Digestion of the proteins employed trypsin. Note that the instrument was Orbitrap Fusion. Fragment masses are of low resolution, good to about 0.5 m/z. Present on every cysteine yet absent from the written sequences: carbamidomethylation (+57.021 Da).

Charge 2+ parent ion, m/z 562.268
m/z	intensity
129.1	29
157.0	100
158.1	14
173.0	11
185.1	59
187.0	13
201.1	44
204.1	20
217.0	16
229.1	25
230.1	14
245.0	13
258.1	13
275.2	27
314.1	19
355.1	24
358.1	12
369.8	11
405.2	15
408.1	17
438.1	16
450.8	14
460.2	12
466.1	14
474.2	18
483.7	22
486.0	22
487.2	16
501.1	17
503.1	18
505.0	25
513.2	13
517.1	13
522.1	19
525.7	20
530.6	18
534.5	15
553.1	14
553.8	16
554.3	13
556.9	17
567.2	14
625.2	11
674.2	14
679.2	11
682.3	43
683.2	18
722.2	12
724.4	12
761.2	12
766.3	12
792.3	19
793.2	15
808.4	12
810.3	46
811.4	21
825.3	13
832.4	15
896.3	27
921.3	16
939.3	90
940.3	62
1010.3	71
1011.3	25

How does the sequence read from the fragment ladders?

From precursor m/z 562.268 and charge 2+, the neutral mass comes to 1122.521 Da.

In the y series, reading runs from the C-terminus and begins at water plus a proton (19.018):
y2 204.1: +185.1 = a gap consistent with A + N, or G + K/Q
y3 275.2: +71.1 = A
y4 438.1: +162.9 = Y
y5 567.2: +129.1 = E
y6 682.3: +115.1 = D
y7 810.3: +128.0 = K/Q
y8 939.3: +129.0 = E
y9 1010.3: +71.0 = A
End of the y ladder to MH+: 113.2 = L/I

b fragments, read from the N-terminus, starting with one proton (1.007):
b2 185.1: +184.1 = a gap consistent with A + L/I, or P + S
b3 314.1: +129.0 = E

That gives LAE(K/Q)DEYA<gap 185.1>; these steps do not settle the rest. Any L could be I.

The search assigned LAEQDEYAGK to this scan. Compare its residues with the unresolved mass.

GK weighs 185.116, for the gap of 185.1.
Calculated mass 1122.519 Da; observed 1122.521 Da.

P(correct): 0.99
Peak assignments:
204.1  y2
275.2  y3
438.1  y4
567.2  y5
682.3  y6
810.3  y7
939.3  y8
1010.3  y9
185.1  b2
314.1  b3
187.0  y2-NH3
258.1  y3-NH3
792.3  y7-H2O
157.0  a2
553.1  prec-H2O++
683.2  y6 isotope
811.4  y7 isotope
940.3  y8 isotope
1011.3  y9 isotope